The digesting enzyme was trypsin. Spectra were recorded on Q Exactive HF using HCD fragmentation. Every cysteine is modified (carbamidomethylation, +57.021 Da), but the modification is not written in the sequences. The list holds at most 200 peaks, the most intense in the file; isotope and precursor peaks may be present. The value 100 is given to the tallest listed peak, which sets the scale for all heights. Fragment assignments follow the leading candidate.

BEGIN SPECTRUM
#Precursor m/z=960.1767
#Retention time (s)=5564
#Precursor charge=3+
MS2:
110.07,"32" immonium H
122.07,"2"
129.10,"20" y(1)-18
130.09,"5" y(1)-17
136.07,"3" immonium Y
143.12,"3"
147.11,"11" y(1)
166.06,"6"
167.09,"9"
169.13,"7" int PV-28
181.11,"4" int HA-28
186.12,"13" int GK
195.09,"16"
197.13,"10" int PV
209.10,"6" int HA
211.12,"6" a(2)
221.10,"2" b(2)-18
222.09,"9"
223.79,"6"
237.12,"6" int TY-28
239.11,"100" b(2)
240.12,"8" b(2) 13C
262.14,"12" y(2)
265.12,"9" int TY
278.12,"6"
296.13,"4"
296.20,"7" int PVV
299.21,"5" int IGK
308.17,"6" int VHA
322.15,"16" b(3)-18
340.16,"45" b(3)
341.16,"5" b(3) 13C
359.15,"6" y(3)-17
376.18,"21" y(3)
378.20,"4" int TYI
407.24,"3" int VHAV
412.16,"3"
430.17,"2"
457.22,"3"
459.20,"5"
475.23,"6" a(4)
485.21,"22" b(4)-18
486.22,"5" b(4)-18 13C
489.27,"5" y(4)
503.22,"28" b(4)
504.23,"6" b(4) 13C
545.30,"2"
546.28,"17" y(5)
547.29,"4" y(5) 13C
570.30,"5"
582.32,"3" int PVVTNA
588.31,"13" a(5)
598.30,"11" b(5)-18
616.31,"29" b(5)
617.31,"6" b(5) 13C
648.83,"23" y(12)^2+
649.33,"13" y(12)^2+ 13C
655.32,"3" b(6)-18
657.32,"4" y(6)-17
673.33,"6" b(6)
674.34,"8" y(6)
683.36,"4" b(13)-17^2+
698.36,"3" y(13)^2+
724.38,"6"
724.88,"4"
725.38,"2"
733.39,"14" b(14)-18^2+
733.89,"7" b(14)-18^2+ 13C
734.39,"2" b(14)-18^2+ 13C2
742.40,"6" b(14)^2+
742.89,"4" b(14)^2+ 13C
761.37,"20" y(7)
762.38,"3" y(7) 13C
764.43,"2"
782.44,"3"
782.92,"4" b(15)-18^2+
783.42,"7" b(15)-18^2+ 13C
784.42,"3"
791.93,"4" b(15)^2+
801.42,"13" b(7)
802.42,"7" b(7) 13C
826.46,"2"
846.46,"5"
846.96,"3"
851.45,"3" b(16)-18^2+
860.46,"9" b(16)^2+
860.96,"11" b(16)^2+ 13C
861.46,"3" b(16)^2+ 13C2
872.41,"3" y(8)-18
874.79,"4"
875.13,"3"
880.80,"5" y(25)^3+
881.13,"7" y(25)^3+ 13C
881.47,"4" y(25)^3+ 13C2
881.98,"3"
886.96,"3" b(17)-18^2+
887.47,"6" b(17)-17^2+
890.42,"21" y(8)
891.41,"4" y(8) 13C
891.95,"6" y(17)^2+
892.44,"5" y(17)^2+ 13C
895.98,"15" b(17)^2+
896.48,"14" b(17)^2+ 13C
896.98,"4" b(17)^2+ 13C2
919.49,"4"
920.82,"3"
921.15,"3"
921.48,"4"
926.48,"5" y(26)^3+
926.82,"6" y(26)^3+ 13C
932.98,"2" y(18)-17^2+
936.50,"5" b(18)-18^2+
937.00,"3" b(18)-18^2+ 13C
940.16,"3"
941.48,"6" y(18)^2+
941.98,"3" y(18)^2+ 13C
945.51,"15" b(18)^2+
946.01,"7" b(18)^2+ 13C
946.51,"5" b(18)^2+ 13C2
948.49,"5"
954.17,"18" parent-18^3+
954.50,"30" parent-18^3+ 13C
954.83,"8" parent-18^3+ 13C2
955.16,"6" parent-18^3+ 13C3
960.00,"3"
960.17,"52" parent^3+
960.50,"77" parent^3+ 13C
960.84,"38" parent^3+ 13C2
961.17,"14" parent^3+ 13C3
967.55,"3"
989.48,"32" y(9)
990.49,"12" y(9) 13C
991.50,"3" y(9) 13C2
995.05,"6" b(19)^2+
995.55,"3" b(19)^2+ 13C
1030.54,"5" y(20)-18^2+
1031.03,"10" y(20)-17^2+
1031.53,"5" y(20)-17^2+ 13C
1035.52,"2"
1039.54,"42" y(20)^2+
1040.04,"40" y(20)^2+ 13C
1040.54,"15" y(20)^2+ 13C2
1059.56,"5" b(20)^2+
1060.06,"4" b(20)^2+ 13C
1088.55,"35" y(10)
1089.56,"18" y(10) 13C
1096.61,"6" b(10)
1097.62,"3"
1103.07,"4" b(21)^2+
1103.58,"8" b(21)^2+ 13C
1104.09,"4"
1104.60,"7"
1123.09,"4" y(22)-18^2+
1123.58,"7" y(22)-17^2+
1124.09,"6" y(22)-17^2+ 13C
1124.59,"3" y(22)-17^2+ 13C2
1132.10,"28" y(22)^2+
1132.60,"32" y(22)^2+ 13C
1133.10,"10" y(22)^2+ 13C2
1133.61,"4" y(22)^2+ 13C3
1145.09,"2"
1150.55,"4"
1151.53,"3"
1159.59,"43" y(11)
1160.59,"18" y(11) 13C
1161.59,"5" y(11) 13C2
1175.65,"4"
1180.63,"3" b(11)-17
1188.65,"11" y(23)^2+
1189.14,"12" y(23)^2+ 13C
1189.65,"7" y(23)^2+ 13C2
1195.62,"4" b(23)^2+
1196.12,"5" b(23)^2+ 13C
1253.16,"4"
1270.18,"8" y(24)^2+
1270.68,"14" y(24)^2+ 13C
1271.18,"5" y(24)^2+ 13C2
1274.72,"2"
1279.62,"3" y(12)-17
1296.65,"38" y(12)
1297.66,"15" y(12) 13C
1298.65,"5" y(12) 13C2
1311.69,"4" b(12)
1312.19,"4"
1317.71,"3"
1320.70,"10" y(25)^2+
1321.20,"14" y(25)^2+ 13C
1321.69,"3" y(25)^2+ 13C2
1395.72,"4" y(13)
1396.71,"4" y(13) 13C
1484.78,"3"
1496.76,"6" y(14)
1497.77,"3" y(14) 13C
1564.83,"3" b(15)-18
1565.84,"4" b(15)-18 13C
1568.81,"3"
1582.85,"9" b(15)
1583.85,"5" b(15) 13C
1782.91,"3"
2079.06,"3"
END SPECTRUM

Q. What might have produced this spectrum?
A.
1. THTYIGKPVVTNATVHAVVESQGLNDK 99%